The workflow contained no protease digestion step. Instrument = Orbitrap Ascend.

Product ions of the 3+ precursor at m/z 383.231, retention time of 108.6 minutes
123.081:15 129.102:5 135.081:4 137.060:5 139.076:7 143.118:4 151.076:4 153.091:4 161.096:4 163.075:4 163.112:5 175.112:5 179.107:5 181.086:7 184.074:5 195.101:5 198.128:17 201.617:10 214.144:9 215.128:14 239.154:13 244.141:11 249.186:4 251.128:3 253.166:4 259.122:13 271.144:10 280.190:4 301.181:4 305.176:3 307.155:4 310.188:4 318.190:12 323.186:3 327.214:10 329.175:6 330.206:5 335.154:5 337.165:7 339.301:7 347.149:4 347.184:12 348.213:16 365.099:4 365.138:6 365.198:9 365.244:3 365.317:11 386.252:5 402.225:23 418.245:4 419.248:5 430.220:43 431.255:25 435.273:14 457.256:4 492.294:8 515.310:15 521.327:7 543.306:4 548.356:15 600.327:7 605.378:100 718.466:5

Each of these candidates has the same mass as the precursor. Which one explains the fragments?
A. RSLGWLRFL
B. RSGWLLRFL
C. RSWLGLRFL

RSWLGLRFL, candidate C. The counts of b and y ions that match are 4 for A, 4 for B and 8 for C.

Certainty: 99%
Peaks accounted for:
- b2, 244.141
- int(GLR), 327.214
- a3, 402.225
- y3-NH3, 418.245
- b3, 430.220
- y3, 435.273
- a4, 515.310
- b4, 543.306
- y4, 548.356
- b5, 600.327
- y5, 605.378
- y6, 718.466